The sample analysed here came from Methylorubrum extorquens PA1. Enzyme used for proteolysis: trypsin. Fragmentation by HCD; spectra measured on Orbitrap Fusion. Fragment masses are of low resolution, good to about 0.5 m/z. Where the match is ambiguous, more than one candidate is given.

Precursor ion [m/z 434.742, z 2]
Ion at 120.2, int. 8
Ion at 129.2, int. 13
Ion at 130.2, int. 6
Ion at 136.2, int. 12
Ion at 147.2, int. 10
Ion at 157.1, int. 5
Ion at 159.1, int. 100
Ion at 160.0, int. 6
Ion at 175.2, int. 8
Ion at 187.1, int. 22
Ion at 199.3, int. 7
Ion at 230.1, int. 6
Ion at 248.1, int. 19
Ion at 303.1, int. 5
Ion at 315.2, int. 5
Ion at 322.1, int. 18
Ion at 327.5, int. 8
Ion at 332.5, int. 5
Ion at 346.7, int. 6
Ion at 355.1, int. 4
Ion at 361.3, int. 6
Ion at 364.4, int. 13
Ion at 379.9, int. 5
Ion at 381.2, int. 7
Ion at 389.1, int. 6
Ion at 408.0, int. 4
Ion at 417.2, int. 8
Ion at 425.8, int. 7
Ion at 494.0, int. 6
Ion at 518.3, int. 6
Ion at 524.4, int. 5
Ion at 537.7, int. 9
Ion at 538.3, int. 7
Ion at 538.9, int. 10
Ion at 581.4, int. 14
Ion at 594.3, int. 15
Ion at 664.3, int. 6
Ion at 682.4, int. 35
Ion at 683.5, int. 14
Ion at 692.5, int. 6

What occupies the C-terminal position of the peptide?
Lysine, symbol K.

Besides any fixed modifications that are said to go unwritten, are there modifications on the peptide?
No, none.

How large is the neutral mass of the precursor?
With 1.00728 as the proton mass, (m/z − 1.00728) × 2 = 867.469 Da.

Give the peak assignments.
147.2 [y1], 248.1 [y2], 361.3 [y3], 524.4 [y4], 581.4 [y5], 682.4 [y6], 187.1 [b2], 129.2 [y1-H2O], 230.1 [y2-H2O], 664.3 [y6-H2O], 159.1 [a2], 425.8 [precursor-H2O(2+)], 136.2 [imm. Y], 683.5 [y6 isotope]

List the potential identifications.
  SVTGYLTK, probability 99%

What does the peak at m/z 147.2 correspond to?
Assignment for m/z 147.2: y1, i.e. the last residue (K), charge 1+.

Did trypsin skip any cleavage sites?
It has none.